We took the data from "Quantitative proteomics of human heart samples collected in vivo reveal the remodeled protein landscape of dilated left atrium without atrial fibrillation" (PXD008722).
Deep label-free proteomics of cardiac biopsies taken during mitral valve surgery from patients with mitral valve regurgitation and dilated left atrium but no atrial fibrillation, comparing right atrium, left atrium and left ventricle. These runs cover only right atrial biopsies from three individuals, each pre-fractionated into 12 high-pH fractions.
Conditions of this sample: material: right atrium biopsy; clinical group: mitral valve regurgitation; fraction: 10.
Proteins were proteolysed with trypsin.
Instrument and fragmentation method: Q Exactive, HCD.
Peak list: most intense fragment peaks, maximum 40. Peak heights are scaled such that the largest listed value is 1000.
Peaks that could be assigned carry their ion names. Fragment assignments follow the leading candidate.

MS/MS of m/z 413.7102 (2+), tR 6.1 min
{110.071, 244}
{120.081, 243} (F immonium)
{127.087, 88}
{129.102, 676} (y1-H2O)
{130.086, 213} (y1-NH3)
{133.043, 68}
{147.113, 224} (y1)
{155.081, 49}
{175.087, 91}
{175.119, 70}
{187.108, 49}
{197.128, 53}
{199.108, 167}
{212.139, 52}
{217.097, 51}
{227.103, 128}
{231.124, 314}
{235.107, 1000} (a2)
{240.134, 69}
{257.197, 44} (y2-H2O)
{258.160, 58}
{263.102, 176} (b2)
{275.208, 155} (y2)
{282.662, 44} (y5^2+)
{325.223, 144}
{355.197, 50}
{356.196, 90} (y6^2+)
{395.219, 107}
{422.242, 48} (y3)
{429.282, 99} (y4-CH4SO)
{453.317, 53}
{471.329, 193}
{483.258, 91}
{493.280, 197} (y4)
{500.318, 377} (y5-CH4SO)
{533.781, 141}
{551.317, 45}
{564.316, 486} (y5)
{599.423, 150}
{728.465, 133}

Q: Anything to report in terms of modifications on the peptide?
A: Yes. Modification list: oxidation on M5.

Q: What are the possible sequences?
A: DFAAM[Oxidation]KK (99%)

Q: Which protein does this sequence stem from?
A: Ribosomal protein uL3-like (RPL3L, Q92901), residues 149 to 155.